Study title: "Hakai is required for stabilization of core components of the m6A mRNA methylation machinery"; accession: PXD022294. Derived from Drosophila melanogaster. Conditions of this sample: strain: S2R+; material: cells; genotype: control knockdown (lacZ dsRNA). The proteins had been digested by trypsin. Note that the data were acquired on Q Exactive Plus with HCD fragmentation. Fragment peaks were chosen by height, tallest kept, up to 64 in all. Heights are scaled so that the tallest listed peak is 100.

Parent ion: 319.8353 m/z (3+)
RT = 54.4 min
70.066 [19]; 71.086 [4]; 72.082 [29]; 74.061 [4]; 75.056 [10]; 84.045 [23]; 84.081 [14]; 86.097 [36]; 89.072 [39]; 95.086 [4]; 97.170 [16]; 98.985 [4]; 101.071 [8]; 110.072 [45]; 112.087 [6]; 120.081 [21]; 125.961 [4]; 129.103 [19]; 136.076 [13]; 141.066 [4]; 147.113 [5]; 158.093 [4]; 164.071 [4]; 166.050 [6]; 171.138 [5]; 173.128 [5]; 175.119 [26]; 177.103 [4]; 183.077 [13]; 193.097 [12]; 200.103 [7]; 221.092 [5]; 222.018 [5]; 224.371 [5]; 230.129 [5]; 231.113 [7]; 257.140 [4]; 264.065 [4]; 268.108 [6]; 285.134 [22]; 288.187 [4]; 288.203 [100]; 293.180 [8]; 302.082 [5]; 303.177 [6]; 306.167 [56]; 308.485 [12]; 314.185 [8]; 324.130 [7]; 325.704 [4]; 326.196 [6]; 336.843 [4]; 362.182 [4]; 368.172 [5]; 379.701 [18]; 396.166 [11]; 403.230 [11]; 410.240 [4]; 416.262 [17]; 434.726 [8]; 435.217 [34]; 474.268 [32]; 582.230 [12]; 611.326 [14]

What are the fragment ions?
288.203,y2
306.167,y5++
110.072,immonium H
86.097,immonium L/I
435.217,y7-NH3++
474.268,y4
175.119,y1
84.045,immonium Q-NH3
285.134,int(FH)
120.081,immonium F
379.701,y6++
611.326,y5
183.077,b2-NH3
403.230,y3
434.726,y7-H2O++
101.071,immonium Q
200.103,b2
324.130,int(HAD)
112.087,immonium R-NH3
158.093,y1-NH3
257.140,int(FH-CO)

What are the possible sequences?
AQFHADLR [0.99]